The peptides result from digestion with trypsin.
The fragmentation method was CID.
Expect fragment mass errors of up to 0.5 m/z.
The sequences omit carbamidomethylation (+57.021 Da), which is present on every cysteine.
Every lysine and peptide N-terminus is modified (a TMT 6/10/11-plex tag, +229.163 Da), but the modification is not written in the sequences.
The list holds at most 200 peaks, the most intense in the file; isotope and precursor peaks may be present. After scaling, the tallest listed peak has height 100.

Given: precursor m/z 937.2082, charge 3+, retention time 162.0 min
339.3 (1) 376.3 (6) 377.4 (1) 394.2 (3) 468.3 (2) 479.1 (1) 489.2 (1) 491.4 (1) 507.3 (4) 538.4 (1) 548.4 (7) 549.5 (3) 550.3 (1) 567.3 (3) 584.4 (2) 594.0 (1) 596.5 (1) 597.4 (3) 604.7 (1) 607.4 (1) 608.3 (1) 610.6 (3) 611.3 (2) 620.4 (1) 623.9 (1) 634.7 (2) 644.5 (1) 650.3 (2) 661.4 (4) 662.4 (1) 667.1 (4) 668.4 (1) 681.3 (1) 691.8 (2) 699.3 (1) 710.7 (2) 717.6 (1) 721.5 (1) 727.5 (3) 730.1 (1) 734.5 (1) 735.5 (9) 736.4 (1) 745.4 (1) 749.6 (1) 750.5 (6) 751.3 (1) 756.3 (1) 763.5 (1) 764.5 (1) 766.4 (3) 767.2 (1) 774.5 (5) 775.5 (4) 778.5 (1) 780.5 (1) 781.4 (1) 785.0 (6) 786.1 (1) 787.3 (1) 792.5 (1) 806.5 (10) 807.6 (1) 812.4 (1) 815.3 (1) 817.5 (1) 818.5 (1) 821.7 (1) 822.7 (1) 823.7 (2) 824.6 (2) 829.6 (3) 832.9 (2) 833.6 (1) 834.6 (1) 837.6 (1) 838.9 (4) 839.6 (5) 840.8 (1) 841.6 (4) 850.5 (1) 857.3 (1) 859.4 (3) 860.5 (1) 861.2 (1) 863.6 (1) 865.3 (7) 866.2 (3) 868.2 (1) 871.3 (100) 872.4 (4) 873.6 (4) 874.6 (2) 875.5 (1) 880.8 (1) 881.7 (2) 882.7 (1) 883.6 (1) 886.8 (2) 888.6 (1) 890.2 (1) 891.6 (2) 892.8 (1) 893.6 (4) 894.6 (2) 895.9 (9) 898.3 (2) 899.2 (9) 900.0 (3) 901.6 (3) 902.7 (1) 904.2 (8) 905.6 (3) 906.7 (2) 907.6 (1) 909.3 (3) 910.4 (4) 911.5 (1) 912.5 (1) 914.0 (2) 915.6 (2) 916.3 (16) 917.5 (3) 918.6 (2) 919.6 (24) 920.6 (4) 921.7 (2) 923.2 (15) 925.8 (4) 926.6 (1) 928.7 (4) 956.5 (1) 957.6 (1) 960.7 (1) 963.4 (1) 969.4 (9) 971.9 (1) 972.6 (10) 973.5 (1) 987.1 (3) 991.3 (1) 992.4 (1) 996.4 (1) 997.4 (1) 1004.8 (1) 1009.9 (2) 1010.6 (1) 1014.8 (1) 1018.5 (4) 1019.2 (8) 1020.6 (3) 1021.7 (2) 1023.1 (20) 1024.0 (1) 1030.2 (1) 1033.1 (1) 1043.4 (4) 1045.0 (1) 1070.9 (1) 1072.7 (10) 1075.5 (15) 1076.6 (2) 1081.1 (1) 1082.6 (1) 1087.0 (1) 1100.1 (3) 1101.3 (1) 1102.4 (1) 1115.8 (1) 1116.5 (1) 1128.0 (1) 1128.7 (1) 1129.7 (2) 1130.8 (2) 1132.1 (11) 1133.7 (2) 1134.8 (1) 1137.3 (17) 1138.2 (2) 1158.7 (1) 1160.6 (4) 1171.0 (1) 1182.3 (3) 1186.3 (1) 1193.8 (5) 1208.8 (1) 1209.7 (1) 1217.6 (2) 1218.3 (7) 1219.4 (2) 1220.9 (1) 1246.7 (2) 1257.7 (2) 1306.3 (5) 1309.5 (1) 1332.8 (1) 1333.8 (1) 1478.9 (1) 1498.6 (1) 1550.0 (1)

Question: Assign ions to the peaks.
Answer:
376.3 → y1
548.4 → y3
661.4 → y4
774.5 → y5
1020.6 → y7
1133.7 → y8
895.9 → b13(2+)
969.4 → b14(2+)
1075.5 → b16(2+)
1132.1 → b17(2+)
923.2 → y15-H2O(2+)
919.6 → a5
377.4 → y1 isotope
549.5 → y3 isotope
662.4 → y4 isotope
1021.7 → y7 isotope
1134.8 → y8 isotope

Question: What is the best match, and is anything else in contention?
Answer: KFVGGSGQISEQIM[Oxidation]VLLGDK [almost certain, 99%]